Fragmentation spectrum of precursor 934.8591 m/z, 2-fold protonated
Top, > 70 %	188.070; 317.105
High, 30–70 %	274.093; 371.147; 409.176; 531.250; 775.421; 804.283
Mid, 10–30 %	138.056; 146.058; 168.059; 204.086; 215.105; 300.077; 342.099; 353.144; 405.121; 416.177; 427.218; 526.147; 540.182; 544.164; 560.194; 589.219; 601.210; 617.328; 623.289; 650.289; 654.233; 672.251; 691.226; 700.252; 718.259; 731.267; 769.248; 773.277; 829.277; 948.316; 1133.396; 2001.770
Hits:
1. SDNVDSADAEEDDSDVW, fairly high
PTMs: none
Formula: C74H105N19O38
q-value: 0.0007
From protein: Amyloid-beta precursor protein (APP, P05067)
Taxon: Homo sapiens
Residues the ladder does not order: S1-N3, D5-D8, A9-E11, D12-W17
Matched peaks:
300.077	b3-NH3
317.105	b3
416.177	b4
601.210	b6-NH3
672.251	b7-NH3
718.259	y6-H2O
804.283	b8
1133.396	b11

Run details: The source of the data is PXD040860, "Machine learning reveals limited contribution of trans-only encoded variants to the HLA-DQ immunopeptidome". The sample was prepared from Homo sapiens. A protease was not used on the sample before the peptides were measured. Which instrument? TripleTOF 5600.